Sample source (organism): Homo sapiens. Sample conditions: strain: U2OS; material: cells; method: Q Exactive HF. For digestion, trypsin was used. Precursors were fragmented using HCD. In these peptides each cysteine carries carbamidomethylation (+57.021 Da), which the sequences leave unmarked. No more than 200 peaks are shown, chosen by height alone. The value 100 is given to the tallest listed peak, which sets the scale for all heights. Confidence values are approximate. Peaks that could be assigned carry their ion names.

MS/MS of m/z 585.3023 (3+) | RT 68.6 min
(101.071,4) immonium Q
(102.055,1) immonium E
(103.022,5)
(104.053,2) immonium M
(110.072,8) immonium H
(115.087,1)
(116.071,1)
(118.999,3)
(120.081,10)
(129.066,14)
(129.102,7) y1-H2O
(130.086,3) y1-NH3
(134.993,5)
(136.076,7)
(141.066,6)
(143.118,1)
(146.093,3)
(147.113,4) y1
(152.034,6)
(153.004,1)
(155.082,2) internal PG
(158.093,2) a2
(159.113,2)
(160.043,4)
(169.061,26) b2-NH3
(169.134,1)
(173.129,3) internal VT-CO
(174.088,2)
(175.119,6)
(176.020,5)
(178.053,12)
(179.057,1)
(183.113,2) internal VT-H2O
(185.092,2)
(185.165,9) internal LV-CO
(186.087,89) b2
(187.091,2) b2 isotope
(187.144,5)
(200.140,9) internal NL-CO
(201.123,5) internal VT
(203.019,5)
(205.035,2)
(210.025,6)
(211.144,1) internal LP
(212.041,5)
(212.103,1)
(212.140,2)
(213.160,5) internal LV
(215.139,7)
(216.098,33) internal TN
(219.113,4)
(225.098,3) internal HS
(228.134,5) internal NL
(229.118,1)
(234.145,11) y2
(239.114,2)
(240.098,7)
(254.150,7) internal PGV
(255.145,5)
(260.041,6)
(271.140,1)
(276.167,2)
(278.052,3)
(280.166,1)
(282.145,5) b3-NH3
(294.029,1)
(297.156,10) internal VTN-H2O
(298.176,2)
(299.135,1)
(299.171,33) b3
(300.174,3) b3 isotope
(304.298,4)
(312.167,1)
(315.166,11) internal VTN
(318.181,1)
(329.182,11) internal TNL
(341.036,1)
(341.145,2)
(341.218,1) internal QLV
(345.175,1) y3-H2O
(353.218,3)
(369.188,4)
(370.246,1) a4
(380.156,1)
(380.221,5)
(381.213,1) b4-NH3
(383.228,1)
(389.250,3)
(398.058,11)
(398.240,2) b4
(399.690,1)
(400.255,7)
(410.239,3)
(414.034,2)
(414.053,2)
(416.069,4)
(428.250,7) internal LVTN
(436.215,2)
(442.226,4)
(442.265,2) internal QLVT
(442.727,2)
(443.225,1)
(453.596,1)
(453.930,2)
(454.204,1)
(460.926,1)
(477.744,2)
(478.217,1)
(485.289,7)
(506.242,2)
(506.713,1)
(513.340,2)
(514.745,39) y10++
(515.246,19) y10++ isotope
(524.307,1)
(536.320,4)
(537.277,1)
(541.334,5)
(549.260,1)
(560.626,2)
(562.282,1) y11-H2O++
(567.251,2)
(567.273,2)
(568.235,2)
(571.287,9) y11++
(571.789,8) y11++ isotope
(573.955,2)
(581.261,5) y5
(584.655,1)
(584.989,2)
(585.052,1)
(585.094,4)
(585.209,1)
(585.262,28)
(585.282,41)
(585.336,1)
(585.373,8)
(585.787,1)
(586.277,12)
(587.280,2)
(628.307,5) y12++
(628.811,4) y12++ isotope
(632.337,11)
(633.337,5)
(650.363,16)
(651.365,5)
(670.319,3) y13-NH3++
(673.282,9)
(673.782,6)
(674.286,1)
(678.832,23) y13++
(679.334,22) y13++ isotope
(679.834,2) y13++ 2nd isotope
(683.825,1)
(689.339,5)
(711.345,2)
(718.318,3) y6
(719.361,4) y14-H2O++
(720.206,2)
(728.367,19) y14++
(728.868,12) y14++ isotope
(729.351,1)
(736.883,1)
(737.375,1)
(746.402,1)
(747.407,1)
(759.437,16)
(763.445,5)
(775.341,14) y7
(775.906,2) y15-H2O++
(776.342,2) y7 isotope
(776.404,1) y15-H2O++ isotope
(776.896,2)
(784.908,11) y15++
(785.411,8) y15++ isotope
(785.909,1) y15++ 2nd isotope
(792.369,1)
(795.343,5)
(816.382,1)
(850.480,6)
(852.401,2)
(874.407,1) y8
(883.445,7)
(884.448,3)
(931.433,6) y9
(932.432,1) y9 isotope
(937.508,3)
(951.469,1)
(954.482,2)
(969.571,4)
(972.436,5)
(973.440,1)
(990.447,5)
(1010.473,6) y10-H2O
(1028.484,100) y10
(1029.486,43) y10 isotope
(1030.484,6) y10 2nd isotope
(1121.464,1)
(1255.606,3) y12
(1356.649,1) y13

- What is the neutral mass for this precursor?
  With 1.00728 as the proton mass, (m/z − 1.00728) × 3 = 1752.885 Da.

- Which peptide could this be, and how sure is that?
  GQLVTNLPGVGHSMESK
Certainty: 99%